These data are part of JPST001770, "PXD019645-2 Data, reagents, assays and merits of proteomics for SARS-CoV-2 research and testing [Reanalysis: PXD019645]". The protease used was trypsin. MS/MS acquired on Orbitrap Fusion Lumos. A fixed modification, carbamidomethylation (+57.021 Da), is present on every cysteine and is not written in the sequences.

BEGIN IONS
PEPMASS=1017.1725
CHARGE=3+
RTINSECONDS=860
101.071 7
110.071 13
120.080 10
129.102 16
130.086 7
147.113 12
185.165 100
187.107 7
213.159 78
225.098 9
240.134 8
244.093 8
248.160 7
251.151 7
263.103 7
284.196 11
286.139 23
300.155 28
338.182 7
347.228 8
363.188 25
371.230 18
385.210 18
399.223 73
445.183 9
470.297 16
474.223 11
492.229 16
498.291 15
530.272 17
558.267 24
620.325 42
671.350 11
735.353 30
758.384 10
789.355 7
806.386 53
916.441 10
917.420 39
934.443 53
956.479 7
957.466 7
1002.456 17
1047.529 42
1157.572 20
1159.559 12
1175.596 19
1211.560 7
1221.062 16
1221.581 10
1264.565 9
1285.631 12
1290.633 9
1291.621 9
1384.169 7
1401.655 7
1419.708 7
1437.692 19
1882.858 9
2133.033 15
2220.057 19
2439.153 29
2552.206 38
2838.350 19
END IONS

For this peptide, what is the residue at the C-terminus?
Lysine (K)

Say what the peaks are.
147.11: y(1) +K, 363.19: y(3) +SE, 492.23: y(4) +E, 620.33: y(5) +K, 735.35: y(6) +D, 806.39: y(7) +A, 934.44: y(8) +Q, 1047.53: y(9) +I, 1175.60: y(10) +Q, 1437.69: y(12) +FD, 2439.15: y(21), 2552.21: y(22) +L, 213.16: b(2) +VL, 284.20: b(3) +A, 399.22: b(4) +D, 498.29: b(5) +V, 129.10: y(1)-H2O, 130.09: y(1)-NH3, 474.22: y(4)-H2O, 789.36: y(7)-NH3, 916.44: y(8)-H2O, 917.42: y(8)-NH3, 1157.57: y(10)-H2O, 1211.56: y(21)-NH3++, 185.17: a(2), 371.23: a(4), 470.30: a(5), 225.10: SH internal, 244.09: DQ internal, 251.15: HL internal, 263.10: DF internal, 286.14: ADV internal, 300.16: LAD internal, 338.18: SHL internal, 385.21: DVLG internal, 445.18: GYSH internal, 101.07: imm(Q), 110.07: imm(H), 120.08: imm(F)

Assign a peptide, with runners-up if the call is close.
VLADVLGYSHLSLEDFDQIQADKESEK
Match confidence: 0.99

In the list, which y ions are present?
y1, y3, y4, y5, y6, y7, y8, y9, y10, y12, y21 and y22.

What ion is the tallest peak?
The peak at m/z 185.165 is assigned to a(2), which represents the first 2 residues (VL), charge 1+, minus CO.